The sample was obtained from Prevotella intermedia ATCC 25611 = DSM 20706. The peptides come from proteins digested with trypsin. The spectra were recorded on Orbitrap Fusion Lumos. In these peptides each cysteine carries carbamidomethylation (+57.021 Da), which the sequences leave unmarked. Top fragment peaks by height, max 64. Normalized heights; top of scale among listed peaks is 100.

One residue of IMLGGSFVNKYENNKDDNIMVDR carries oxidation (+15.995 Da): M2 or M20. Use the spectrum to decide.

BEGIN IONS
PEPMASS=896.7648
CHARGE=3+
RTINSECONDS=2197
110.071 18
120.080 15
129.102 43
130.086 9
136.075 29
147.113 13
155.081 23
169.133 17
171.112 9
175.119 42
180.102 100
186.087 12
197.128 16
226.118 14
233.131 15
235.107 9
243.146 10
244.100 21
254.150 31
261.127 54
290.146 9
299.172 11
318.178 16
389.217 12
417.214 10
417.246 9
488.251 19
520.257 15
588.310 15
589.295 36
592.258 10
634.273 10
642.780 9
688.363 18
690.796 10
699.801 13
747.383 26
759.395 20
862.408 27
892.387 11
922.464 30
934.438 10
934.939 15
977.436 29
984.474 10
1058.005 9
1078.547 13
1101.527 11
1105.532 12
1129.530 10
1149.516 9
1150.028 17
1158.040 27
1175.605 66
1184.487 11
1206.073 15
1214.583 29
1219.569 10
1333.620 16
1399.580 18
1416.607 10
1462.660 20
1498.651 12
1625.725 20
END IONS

The assignment to M2 agrees with b2 at 261.127, y8 at 977.436 and y21++ at 1214.583, while the assignment to M20 does not. Answer: M2 (IM(+15.99)LGGSFVNKYENNKDDNIMVDR).

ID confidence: 99%
Peak annotations: 175.119 = y1, 290.146 = y2, 389.217 = y3, 520.257 = y4, 747.383 = y6, 862.408 = y7, 977.436 = y8, 1105.532 = y9, 1219.569 = y10, 1333.620 = y11, 1462.660 = y12, 1625.725 = y13, 934.438 = y15++, 1129.530 = y19++, 1158.040 = y20++, 1214.583 = y21++, 261.127 = b2, 488.251 = b5, 1149.516 = y20-NH3++, 1206.073 = y21-NH3++, 197.128 = b2-CH4SO, 233.131 = a2, 120.080 = Imm-F, 136.075 = Imm-Y, 934.939 = y15++ M+1
Another precursor seems to contribute: QGIETNEHYETNVPGVYAVGDVNGK, charge 3, m/z 897.43; its peaks: 147.113 = y1, 186.087 = b2, 299.172 = b3, 318.178 = y3, 417.246 = y4, 589.295 = y6, 688.363 = y7, 759.395 = y8, 922.464 = y9, 1078.547 = y11, 1175.605 = y12, 1416.607 = b12